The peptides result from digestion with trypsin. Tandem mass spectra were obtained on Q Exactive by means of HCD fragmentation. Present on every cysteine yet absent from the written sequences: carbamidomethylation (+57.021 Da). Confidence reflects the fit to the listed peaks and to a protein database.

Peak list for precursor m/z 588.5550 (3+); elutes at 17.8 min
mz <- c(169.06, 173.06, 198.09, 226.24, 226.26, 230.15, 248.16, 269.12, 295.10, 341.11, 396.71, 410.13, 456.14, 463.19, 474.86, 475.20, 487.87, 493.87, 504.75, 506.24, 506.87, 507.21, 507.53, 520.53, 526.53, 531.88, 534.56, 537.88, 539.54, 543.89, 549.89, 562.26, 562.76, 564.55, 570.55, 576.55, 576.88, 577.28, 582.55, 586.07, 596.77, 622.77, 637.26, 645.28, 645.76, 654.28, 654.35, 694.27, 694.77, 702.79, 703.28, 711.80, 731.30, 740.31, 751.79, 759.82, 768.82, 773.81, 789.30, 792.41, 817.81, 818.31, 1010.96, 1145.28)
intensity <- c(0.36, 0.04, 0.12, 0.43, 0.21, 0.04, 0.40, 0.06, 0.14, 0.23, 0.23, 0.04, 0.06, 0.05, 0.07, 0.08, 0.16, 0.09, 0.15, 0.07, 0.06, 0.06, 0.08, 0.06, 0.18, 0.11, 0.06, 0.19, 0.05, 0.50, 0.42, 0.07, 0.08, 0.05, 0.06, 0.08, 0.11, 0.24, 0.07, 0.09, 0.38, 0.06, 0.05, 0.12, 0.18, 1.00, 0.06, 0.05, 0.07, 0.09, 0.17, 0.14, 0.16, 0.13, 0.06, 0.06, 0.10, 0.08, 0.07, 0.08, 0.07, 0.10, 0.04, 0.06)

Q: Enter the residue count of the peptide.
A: Its length is 16 residues.

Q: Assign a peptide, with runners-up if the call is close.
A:
- EGGDDS[Phospho]DSESKAEETK - 0.98

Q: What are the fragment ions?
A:
y12-H3PO4++ 654.28
y2 248.16
y11-H3PO4++ 596.77
b2-H2O 169.06
y5 577.28
y7++ 396.71
b4-H2O 341.11
y11++ 645.76
y14+++ 526.53
y12++ 703.28
y9++ 504.75
y13-H3PO4++ 711.80
y14-H3PO4++ 740.31
y15-H3PO4++ 768.82
y15++ isotope 818.31
y13+++ 507.53
y10++ isotope 562.76
y7 792.41
y4 506.24
y15++ 817.81
y14++ 789.30
y12-NH3++ 694.77
prec-H2O+++ 582.55
y10++ 562.26
b5-H2O 456.14
y13-H2O++ 751.79
y12-H2O++ 694.27
internal GD 173.06
y2-H2O 230.15